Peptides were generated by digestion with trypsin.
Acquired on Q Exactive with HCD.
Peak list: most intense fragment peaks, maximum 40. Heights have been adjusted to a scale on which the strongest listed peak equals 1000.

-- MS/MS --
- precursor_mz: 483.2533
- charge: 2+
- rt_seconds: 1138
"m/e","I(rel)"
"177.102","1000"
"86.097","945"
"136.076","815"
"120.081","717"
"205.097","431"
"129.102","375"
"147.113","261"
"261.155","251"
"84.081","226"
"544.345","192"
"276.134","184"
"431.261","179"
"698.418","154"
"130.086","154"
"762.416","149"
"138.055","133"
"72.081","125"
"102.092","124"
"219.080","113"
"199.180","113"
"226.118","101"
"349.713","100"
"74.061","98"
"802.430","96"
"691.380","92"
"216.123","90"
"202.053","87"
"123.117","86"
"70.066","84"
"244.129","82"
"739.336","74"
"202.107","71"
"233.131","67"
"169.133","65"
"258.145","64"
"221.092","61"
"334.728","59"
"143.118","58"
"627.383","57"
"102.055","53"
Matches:
* YGLDQLEK | strong
PTMs: none
Matched intensity: 37%
Backbone bonds with an ion: 3 of 7
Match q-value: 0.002
Taxon: Coprothermobacter proteolyticus
Precursor neutral mass: 964.492 Da
Ions assigned:
imm L/I: 86.097
imm Y: 136.076
y(1)-H2O: 129.102
y(1): 147.113
imm K-NH3: 84.081
y(1)-NH3: 130.086
y(7): 802.430
y(2)-H2O: 258.145
b(2): 221.092
imm E: 102.055